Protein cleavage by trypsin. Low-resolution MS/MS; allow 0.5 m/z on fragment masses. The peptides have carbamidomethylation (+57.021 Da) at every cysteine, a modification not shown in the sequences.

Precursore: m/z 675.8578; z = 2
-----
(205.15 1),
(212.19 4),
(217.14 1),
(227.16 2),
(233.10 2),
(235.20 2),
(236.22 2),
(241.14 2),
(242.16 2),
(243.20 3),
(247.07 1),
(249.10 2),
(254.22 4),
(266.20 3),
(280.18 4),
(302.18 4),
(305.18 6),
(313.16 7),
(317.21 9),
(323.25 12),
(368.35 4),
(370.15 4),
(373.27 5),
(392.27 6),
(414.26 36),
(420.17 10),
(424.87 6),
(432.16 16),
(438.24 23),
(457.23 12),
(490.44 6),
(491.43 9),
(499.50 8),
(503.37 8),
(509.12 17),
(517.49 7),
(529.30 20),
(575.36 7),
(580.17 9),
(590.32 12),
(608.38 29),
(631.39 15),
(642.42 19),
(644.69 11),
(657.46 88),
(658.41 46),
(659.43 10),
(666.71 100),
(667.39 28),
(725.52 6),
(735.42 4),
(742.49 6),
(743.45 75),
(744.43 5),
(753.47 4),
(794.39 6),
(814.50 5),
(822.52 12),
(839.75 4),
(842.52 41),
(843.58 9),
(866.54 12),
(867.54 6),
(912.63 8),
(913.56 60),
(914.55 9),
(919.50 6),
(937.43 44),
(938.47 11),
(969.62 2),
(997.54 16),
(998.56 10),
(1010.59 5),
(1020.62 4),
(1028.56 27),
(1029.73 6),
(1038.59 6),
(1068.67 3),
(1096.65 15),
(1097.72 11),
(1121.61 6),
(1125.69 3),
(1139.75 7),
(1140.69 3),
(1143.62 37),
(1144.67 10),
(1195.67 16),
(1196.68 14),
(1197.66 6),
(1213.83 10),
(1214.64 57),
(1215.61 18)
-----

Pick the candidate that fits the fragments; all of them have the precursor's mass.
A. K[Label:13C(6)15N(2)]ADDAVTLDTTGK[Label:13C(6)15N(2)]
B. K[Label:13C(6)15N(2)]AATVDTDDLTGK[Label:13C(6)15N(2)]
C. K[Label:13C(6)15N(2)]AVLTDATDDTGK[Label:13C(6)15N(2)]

Selected: A, K[Label:13C(6)15N(2)]ADDAVTLDTTGK[Label:13C(6)15N(2)]. The number of matched b and y ions is 21 for A, 7 for B and 9 for C.

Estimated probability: 99%
Assigned peaks: y2 212.19 | b3-H2O 305.18 | y3 313.16 | b3 323.25 | y4 414.26 | b4-H2O 420.17 | b4 438.24 | y9^2 457.23 | y5 529.30 | b6-H2O 590.32 | b6 608.38 | y6 642.42 | prec-H2O^2 666.71 | y7-H2O 725.52 | y7 743.45 | y7 iso1 744.43 | b8 822.52 | y8 842.52 | y8 iso1 843.58 | y9 913.56 | y9 iso1 914.55 | b9-H2O 919.50 | b9 937.43 | b9 iso1 938.47 | b10-H2O 1020.62 | y10 1028.56 | y10 iso1 1029.73 | b10 1038.59 | b11-H2O 1121.61 | y11-H2O 1125.69 | b11 1139.75 | b11 iso1 1140.69 | y11 1143.62 | y11 iso1 1144.67 | y12 1214.64 | y12 iso1 1215.61